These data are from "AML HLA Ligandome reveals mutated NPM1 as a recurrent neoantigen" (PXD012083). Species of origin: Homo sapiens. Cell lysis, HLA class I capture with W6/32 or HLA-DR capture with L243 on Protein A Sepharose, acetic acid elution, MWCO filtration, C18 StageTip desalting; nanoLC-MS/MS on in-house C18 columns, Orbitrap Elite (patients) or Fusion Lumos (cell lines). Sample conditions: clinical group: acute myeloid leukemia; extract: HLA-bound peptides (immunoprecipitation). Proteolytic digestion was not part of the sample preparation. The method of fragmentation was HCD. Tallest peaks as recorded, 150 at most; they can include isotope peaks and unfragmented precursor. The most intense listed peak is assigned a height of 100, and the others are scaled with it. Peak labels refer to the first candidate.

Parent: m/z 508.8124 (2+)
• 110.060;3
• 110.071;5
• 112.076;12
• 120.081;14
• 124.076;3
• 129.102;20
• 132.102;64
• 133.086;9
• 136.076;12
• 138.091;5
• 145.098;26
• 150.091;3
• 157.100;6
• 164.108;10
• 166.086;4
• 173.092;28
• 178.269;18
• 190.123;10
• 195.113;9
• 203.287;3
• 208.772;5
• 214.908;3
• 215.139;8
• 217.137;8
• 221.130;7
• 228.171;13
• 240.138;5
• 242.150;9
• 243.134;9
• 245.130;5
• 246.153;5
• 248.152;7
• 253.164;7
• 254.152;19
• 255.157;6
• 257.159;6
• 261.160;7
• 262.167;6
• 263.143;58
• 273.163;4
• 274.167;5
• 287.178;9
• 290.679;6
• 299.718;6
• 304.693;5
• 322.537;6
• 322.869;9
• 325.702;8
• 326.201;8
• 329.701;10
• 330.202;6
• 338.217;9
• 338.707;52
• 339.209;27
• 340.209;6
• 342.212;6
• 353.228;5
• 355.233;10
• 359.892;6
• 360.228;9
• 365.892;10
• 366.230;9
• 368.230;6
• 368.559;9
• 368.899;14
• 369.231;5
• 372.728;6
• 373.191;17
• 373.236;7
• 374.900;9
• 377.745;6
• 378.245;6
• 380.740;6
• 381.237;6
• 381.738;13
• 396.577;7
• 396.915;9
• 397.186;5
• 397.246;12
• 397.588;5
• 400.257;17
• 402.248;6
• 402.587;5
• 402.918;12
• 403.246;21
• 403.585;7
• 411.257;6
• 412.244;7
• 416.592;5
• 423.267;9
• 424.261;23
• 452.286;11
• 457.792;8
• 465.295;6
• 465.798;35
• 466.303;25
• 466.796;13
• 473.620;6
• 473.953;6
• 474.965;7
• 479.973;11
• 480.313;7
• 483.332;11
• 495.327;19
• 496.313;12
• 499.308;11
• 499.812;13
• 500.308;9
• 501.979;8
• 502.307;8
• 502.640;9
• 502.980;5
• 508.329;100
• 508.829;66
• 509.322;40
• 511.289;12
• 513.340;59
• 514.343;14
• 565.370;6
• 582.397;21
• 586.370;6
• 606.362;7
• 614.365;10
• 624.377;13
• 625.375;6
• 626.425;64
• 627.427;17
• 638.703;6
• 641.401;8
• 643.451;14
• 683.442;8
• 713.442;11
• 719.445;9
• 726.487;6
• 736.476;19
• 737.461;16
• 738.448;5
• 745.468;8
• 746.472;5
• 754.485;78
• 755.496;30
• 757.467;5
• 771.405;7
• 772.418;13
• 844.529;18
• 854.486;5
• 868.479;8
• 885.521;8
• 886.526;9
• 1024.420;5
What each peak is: 132.102 y1 | 145.098 a2 | 173.092 b2 | 245.130 y2-18 | 254.152 b3-18 | 255.157 b3-18 isotope | 263.143 y2 | 355.233 int(IIQ) | 373.191 y3-18 | 373.236 y6^2+ | 377.745 b7^2+ | 400.257 b4 | 483.332 int(KIIQ) | 495.327 b5-18 | 496.313 b5-17 | 499.812 p-18^2+ | 513.340 b5 | 514.343 b5 isotope | 626.425 b6 | 627.427 b6 isotope | 726.487 a7 | 736.476 b7-18 | 737.461 b7-17 | 745.468 y6 | 746.472 y6 isotope | 754.485 b7 | 844.529 y7 | 885.521 b8
Sequence: ATVKIIQML
Estimated confidence: secure, 99%
PTMs: none | Molecular formula: C46H85N11O12S | Mass error: +0.3 ppm | Share of listed intensity explained: 33% | Protein: Condensin complex subunit 1 (NCAPD2, Q15021) | Location: 240-248 | Precursor neutral mass: 1015.610 Da